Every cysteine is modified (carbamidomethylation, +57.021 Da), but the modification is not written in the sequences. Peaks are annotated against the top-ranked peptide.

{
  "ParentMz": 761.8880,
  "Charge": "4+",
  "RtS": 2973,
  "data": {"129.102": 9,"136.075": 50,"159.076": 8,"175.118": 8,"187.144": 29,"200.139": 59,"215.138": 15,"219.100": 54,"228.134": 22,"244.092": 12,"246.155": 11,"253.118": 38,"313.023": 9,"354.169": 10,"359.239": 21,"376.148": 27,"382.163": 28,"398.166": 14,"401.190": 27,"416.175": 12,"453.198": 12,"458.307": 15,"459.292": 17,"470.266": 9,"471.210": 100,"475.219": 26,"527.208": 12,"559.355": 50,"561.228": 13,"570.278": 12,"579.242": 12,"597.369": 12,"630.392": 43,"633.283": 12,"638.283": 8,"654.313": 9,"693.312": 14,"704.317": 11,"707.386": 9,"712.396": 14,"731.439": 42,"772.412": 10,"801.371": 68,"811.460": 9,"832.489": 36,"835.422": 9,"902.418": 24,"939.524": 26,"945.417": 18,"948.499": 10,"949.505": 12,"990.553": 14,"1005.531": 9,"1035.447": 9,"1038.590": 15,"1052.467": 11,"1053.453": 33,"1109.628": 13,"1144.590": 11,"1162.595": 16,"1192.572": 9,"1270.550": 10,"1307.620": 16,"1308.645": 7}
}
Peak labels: [(175.118, "y1"), (200.139, "a2"), (228.134, "b2"), (244.092, "int. AGD"), (246.155, "y2"), (359.239, "y3"), (458.307, "y4"), (470.266, "b9++"), (559.355, "y5"), (597.369, "b6"), (630.392, "y6"), (731.439, "y7"), (832.489, "y8"), (902.418, "y18-NH3++"), (939.524, "b9"), (990.553, "y10"), (1038.590, "b10"), (1109.628, "b11"), (1144.590, "y12-H2O"), (1162.595, "y12")]
Peptide call: NIGAKLVQDVANNTNEEAGDGTTTATVLAR via the M+1 peak
Conf.: 90%
Could also be: none close
Mods: none
Molecular formula: C125H211N39O49
Share of listed intensity explained: 35%
Cleavages seen: 15 of 29
Order not shown by the fragments: N1-I2, G3-L6, V7-D9, N12-A18, G19-D20, G21-T22

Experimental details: The sample was taken from Homo sapiens. Peptides were produced with trypsin as the protease. The peptide ions were fragmented by HCD.